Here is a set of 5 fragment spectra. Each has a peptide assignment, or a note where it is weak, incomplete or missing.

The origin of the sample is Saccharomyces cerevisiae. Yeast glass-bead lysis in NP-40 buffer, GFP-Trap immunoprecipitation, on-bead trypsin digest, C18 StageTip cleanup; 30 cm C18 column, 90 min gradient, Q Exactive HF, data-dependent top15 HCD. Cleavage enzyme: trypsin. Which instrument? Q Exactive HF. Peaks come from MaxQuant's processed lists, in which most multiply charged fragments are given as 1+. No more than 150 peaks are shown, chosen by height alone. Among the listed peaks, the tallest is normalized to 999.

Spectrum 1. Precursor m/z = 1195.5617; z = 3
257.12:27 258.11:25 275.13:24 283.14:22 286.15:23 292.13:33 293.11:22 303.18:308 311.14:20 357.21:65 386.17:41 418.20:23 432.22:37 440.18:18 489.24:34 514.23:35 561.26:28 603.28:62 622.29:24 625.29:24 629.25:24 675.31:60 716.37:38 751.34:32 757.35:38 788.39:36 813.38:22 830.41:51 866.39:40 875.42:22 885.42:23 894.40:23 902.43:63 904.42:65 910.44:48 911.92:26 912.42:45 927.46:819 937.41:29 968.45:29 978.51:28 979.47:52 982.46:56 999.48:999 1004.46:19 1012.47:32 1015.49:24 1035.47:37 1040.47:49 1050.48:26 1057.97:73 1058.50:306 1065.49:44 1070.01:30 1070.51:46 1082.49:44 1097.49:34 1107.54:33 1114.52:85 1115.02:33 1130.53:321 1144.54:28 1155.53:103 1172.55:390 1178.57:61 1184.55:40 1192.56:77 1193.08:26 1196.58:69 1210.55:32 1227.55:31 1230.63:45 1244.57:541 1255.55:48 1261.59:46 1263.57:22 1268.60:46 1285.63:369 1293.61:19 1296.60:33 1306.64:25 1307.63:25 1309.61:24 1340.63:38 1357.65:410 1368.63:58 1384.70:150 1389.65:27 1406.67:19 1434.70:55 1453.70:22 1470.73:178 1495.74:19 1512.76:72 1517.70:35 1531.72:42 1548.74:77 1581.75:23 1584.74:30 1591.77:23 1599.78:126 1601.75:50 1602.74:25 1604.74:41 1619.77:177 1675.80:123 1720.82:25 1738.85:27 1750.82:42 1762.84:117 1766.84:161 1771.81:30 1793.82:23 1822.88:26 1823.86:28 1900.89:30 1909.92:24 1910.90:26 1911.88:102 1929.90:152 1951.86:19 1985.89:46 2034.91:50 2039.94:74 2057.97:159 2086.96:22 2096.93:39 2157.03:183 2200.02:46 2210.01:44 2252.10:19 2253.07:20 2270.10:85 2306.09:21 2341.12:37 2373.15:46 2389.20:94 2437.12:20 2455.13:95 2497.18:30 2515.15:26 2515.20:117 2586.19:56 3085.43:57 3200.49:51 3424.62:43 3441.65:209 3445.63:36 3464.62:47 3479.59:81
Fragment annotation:
mz,ion
303.18,y2
432.22,y3
561.26,y4
675.31,y5
788.39,y6
902.43,y7
999.48,y8
1130.53,y9
1244.57,y10
1357.65,y11
1470.73,y12
1599.78,y13
1762.84,y14
1909.92,y15
258.11,b3
386.17,b4
514.23,b5
629.25,b6
757.35,b7
904.42,b8
1261.59,b11
1389.65,b12
1517.70,b13
1604.74,b14
911.92,b16++
1985.89,b17
1057.97,b18++
1114.52,b19++
2341.12,b20
2586.19,b22
1293.61,b22++
286.15,y2-NH3
982.46,y8-NH3
1227.55,y10-NH3
1340.63,y11-NH3
1581.75,y13-H2O
2306.09,y19-H2O
622.29,b11-H2O++
2096.93,b18-H2O
2210.01,b19-H2O
2437.12,b21-H2O
257.12,internal QQ
283.14,internal FY-CO
293.11,internal YE
311.14,internal FY
440.18,internal FYE
912.42,b16++ iso1
1115.02,b19++ iso1
Best match: ADAQQN(+0.98)KFNKDQQSAFYEILNMPNLNEEQR (95%)
Cleavages seen: 24 of 29
Residues the ladder does not order: A1-A3, N9-D11, Q29-R30

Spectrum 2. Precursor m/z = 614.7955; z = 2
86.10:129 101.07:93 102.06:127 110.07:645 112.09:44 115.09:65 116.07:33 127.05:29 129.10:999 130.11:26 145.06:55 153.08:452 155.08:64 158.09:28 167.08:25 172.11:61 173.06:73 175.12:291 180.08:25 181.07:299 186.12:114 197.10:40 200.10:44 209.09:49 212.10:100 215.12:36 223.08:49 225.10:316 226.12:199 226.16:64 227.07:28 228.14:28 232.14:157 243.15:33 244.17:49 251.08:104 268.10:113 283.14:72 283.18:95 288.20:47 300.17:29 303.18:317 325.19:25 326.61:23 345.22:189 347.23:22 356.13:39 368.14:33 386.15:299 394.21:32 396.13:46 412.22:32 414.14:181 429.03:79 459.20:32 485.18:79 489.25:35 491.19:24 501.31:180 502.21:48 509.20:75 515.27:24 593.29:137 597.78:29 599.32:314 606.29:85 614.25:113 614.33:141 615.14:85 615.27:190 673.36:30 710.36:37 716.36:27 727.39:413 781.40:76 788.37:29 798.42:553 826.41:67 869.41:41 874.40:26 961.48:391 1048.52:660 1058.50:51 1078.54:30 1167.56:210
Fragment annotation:
mz,ion
175.12,y1
288.20,y2
599.32,y5
300.17,y5++
727.39,y6
798.42,y7
961.48,y8
1048.52,y9
181.07,b1
268.10,b2
158.09,y1-NH3
710.36,y6-NH3
781.40,y7-NH3
153.08,a1
606.29,precursor-NH3++
172.11,internal AQ-CO
197.10,internal SH-CO
200.10,internal AQ
225.10,internal SH
86.10,imm L/I
101.07,imm Q
110.07,imm H
112.09,imm R-NH3
Best match: (+43.01)-HSYAQSSHIR (90%)
Cleavages seen: 7 of 9
Residues the ladder does not order: S6-H8

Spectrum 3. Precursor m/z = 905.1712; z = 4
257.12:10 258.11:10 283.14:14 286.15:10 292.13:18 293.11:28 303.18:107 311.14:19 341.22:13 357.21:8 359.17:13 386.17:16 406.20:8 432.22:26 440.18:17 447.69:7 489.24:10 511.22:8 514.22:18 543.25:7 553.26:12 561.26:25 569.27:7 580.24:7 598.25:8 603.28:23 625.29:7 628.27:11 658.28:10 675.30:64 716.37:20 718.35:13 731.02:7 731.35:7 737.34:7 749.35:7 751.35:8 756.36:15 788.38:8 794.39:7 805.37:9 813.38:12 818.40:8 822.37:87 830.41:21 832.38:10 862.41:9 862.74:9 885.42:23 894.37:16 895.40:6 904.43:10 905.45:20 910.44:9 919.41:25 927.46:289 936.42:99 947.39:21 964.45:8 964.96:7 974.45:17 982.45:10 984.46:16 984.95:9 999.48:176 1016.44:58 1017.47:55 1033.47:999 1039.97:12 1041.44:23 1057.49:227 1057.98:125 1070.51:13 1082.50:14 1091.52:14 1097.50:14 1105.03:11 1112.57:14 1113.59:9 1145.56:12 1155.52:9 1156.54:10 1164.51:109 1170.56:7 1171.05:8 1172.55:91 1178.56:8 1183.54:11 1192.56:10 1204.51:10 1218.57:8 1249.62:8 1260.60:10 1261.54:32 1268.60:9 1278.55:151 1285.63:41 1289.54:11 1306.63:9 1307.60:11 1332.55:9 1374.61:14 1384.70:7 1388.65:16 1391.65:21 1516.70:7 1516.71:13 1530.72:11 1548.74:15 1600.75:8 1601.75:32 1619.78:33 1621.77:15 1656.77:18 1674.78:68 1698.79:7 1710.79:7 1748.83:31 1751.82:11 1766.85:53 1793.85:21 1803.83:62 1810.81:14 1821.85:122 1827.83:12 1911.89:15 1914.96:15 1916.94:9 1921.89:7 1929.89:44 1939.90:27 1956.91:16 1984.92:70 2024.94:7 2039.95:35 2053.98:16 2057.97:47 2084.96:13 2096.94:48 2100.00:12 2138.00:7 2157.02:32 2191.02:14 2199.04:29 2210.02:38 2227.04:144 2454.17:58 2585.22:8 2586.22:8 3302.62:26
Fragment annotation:
mz,ion
303.18,y2
432.22,y3
561.26,y4
675.30,y5
822.37,y6
936.42,y7
1033.47,y8
1164.51,y9
1278.55,y10
1391.65,y11
258.11,b3
386.17,b4
514.22,b5
628.27,b6
756.36,b7
1017.47,b9
1145.56,b10
1260.60,b11
1388.65,b12
1516.71,b13
1674.78,b15
1821.85,b16
1984.92,b17
1057.49,b18++
2227.04,b19
1170.56,b20++
2454.17,b21
2585.22,b22
862.41,b22+++
286.15,y2-NH3
543.25,y4-H2O
658.28,y5-NH3
1016.44,y8-NH3
1374.61,y11-NH3
885.42,b8-H2O
1656.77,b15-H2O
1803.83,b16-H2O
2096.94,b18-NH3
2210.02,b19-NH3
1105.03,b19-H2O++
1793.85,a16
1956.91,a17
2199.04,a19
257.12,internal QQ
283.14,internal FY-CO
293.11,internal YE
311.14,internal FY
341.22,internal ILN
359.17,internal LNM
406.20,internal YEI
440.18,internal FYE
511.22,internal AFYE
553.26,internal FYEI
1057.98,b18++ iso1
2586.22,b22 iso1
Best match: ADAQQNKFNKDQQSAFYEILNMPNFNEEQR (75%); else other (25%)

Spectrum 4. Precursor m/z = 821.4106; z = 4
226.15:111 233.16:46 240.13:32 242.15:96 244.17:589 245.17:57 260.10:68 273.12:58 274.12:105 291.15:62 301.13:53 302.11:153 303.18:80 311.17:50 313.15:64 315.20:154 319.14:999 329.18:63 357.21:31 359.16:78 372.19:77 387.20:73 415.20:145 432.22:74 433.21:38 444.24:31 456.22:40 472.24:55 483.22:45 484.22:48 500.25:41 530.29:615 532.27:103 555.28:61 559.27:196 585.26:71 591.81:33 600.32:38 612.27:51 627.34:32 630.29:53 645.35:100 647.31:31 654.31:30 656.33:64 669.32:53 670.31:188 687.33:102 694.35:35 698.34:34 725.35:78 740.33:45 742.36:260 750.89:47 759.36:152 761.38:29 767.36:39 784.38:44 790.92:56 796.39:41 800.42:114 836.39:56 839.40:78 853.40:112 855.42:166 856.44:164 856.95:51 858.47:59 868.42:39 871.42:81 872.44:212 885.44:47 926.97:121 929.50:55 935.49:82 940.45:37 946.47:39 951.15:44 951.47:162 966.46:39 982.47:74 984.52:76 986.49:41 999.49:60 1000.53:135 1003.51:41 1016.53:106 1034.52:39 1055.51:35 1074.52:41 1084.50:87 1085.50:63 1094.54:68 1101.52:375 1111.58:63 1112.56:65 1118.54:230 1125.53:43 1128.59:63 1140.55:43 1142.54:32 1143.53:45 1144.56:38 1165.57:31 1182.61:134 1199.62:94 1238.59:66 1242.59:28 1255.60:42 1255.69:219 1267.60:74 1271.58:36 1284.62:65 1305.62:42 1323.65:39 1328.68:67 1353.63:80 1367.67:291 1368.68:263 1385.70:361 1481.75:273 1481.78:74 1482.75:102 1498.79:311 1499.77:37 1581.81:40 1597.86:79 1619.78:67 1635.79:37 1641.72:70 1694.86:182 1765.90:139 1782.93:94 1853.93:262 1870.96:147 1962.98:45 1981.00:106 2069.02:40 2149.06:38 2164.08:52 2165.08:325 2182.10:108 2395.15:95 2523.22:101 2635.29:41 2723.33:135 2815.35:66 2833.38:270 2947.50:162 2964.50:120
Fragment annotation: nothing assigned
Best match: unassigned

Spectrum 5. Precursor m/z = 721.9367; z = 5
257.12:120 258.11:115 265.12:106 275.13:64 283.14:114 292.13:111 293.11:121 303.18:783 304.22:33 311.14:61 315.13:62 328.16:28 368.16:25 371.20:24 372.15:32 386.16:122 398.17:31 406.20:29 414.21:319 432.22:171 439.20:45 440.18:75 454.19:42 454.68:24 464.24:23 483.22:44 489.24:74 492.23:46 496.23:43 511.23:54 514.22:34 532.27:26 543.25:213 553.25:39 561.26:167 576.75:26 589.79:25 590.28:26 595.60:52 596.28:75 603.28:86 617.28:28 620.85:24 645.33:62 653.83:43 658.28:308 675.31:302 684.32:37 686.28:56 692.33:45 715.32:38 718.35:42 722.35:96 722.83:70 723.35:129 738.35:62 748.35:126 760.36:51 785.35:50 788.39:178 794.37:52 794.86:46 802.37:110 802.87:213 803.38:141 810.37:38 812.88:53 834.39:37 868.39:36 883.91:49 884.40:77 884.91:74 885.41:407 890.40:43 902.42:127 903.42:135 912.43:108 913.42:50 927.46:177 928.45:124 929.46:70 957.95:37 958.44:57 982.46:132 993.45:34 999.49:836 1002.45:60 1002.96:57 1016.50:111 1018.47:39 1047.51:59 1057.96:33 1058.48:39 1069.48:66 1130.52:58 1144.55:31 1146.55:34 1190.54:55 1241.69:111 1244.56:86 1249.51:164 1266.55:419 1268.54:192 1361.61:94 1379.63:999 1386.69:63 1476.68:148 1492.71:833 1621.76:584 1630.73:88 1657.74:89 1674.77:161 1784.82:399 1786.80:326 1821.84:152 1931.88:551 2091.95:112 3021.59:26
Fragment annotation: nothing assigned
Best match: unassigned